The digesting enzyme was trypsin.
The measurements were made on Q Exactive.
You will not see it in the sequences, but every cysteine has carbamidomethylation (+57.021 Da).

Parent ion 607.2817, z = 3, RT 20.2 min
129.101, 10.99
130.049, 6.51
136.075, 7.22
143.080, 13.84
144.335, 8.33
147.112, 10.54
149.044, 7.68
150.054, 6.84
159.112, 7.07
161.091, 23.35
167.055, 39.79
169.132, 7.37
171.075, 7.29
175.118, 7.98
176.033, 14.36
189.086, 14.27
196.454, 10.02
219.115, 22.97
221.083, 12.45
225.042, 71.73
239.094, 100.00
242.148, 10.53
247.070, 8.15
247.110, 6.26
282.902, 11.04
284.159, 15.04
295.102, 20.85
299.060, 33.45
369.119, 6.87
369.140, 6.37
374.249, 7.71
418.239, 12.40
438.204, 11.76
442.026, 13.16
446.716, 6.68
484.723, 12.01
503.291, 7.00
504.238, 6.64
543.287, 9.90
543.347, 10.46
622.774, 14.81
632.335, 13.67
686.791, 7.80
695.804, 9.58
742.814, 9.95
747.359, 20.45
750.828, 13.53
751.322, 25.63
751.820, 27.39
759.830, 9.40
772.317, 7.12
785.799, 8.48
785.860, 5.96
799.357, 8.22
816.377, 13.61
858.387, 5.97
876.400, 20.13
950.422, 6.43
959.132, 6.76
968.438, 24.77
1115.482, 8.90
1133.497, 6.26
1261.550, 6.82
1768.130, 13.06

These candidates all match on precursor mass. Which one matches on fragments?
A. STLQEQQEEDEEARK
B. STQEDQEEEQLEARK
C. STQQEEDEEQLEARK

It is A, STLQEQQEEDEEARK. Matched ions (b and y): 12 for A, 5 for B and 5 for C.

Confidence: confident
Annotation: {"y1-18": 129.101, "y1": 147.112, "a2": 161.091, "b2-18": 171.075, "b2": 189.086, "b3-18": 284.159, "y3": 374.249, "y4": 503.291, "y10-17(2+)": 622.774, "y5": 632.335, "y11-18(2+)": 686.791, "y11(2+)": 695.804, "y6": 747.359, "y12-18(2+)": 750.828, "y12-17(2+)": 751.322, "y12-17(2+) isotope": 751.820, "y12(2+)": 759.830, "y13(2+)": 816.377, "y7-18": 858.387, "y7": 876.400, "y9-18": 1115.482, "y9": 1133.497, "y10": 1261.550}